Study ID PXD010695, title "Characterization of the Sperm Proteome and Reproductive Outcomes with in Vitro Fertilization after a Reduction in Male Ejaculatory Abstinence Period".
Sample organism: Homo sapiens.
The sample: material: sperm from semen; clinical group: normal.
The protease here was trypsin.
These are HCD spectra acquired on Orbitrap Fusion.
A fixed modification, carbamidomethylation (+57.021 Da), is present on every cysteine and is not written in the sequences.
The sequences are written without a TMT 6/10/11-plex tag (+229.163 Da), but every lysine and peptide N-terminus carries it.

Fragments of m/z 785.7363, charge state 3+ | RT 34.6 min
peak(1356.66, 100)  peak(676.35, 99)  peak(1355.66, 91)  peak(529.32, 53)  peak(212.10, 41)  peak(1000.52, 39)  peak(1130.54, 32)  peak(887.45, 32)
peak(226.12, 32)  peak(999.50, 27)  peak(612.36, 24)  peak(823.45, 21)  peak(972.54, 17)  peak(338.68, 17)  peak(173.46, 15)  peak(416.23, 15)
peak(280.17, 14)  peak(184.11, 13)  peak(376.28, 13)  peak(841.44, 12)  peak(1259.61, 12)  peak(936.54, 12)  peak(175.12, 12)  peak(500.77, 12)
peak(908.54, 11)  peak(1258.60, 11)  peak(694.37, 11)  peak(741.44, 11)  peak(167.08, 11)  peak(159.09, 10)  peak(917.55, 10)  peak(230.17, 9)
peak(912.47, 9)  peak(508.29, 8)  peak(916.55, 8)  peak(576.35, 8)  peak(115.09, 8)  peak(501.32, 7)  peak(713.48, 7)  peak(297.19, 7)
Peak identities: y1 +R = 175.12; y4 +YAV = 508.29; y5 +W = 694.37; y6 +F = 841.44; y7 +A = 912.47; y8 +S = 999.50; y9 +M = 1130.54; y10 +Q = 1258.60; y11 +P = 1355.66; b2 +GE = 416.23; b3 +I = 529.32; b4 +M[Oxidation] = 676.35; b6 +PN = 887.45; b4-64 = 612.36; b6-64 = 823.45; b7-64 = 936.54; a3 = 501.32; internal-PN-28 = 184.11; internal-PN = 212.10; internal-PQ = 226.12; imm(W) = 159.09; cleaved tag = 230.17; y10+i = 1259.61; y11+i = 1356.66
Top hit: GEIM[Oxidation]PNIPQMSAFWYAVR
Probability correct: 99%
Molecular formula: C105[13C]4H164N25[15N]O28S2; Theoretical neutral mass: 2354.1754 Da; Error: +4.9 ppm; Intensity explained: 77%; Bonds covered: 13 of 17; Protein: Maltose/maltodextrin-binding periplasmic protein (malE, P0AEX9); Residues: 353-370; Measured neutral mass: 2354.187 Da